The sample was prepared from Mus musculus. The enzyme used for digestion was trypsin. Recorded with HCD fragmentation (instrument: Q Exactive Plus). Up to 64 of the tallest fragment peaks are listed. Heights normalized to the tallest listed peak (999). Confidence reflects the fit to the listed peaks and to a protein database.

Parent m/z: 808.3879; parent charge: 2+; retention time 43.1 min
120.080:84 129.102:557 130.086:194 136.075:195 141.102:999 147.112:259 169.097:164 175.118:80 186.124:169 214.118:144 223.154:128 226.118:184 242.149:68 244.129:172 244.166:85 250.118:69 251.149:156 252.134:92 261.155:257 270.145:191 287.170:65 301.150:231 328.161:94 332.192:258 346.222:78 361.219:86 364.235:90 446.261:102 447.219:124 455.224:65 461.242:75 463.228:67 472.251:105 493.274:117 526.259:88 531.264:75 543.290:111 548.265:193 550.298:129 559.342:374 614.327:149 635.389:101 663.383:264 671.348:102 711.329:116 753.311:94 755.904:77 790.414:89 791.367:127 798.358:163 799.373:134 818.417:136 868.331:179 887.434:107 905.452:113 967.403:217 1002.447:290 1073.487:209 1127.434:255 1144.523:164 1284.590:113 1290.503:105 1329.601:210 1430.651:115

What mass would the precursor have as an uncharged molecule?
The expression (m/z − 1.00728) × 2 evaluates to 1614.761 Da.

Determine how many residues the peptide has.
Number of residues: 15.

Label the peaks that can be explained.
y1 147.112, y2 261.155, y3 332.192, y4 447.219, y5 548.265, y6 711.329, y7 798.358, y9 1002.447, y10 1073.487, y11 1144.523, y13 1329.601, y14 1430.651, b1 186.124, b2 287.170, b4 472.251, b5 543.290, b6 614.327, b7 671.348, b8 818.417, b9 905.452, b12 1284.590, y1-H2O 129.102, y1-NH3 130.086, y2-NH3 244.129, b2-NH3 270.145, b4-NH3 455.224, b5-NH3 526.259, b9-H2O 887.434, a8 790.414, p-H2O(2+) 799.373, internal GQAA 328.161, immonium F 120.080, immonium Y 136.075

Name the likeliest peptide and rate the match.
[+57.0215]-KTGQAAGFSYTDANK
Match confidence: probable, 85%
Close rivals: K[+57.0215]TGQAAGFSYTDANK (unlikely, 5%)

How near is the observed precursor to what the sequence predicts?
Expected m/z 808.3892; deviation -1.6 ppm.

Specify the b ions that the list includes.
b1, b2, b4, b5, b6, b7, b8, b9 and b12.

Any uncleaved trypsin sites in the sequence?
Missed after K1; count 1.